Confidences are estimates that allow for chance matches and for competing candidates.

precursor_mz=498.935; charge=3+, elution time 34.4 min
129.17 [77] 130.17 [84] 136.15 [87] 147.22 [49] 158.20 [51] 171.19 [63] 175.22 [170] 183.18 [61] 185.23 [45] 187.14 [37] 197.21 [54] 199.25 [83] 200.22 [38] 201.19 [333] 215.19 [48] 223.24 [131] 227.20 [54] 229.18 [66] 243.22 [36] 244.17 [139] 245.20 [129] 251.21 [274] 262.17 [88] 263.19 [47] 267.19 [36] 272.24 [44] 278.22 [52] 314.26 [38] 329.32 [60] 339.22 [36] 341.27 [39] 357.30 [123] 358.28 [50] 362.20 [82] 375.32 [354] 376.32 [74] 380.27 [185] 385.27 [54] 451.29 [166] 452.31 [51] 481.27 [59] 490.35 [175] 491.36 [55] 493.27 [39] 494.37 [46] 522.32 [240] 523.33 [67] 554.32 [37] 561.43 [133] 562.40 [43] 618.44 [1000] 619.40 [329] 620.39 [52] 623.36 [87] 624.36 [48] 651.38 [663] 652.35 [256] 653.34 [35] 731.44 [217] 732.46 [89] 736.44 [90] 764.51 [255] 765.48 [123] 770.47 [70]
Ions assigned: 175.22 is y1, 262.17 is y2, 375.32 is y3, 490.35 is y4, 561.43 is y5, 618.44 is y6, 731.44 is y7, 251.21 is b2, 380.27 is b3, 451.29 is b4, 522.32 is b5, 651.38 is b6, 764.51 is b7, 158.20 is y1-NH3, 244.17 is y2-H2O, 362.20 is b3-H2O, 223.24 is a2, 357.30 is y3-H2O or y7-H2O(2+), 376.32 is y3 M+1, 452.31 is b4 M+1, 491.36 is y4 M+1, 523.33 is b5 M+1, 562.40 is y5 M+1, 619.40 is y6 M+1, 652.35 is b6 M+1, 732.46 is y7 M+1, 765.48 is b7 M+1
Best hit: HLEAAELLGADISR
Est. probability: 99%
Backbone bonds with an ion: 12 of 13
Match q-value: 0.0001
Neutral mass: 1493.783 Da

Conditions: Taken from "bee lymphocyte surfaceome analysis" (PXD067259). In terms of species, the sample is from Apis mellifera. Sample details: material: hemocytes; extract: cell-surface tryptic shaving peptides. The peptides come from proteins digested with trypsin. Run on Orbitrap Exploris 240, fragmented with HCD. Fragment m/z values are accurate only to about 0.5.